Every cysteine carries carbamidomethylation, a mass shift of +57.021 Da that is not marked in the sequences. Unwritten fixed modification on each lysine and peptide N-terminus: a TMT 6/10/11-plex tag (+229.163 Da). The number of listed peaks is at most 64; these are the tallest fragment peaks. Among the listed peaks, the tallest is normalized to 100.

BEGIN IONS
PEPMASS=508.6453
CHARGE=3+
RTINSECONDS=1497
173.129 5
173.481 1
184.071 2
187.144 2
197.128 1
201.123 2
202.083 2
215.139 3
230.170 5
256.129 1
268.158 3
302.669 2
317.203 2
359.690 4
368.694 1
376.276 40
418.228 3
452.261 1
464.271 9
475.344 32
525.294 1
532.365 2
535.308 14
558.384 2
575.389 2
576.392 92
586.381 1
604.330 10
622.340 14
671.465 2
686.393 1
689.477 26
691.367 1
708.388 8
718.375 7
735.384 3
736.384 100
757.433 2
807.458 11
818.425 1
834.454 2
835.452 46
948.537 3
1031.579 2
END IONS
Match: SFASNVITVK
Posterior probability: 99%
Molecular formula: C64[13C]8H120N14[15N]2O19
Calculated mass: 1522.9125 Da
Precursor mass error: +1.0 ppm
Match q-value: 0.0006
Observed mass: 1522.914 Da
Termini: one end was not made by the enzyme
Residues the ladder does not order: none
Marked peaks: 173.129 -> internal TV-CO; 184.071 -> internal SN-H2O; 187.144 -> internal IT-CO; 197.128 -> internal IT-H2O; 201.123 -> internal TV; 202.083 -> internal SN; 215.139 -> internal IT; 230.170 -> cleaved tag; 317.203 -> b1; 376.276 -> y1; 464.271 -> b2; 475.344 -> y2; 535.308 -> b3; 558.384 -> y3-H2O; 576.392 -> y3; 604.330 -> b4-H2O; 622.340 -> b4; 671.465 -> y4-H2O; 689.477 -> y4; 708.388 -> a5; 718.375 -> b5-H2O; 736.384 -> b5; 807.458 -> a6; 818.425 -> b6-NH3; 835.452 -> b6; 948.537 -> b7; 1031.579 -> b8-H2O

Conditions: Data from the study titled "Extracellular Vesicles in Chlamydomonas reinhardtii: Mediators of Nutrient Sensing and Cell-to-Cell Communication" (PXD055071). The sample was prepared from Chlamydomonas reinhardtii. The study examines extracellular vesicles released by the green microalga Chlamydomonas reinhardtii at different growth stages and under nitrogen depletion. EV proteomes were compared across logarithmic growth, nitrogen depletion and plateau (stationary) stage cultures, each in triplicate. Experimental condition: material: extracellular vesicles from culture medium. Digest: trypsin. The fragmentation method was HCD, and the measurements were made on Orbitrap Fusion.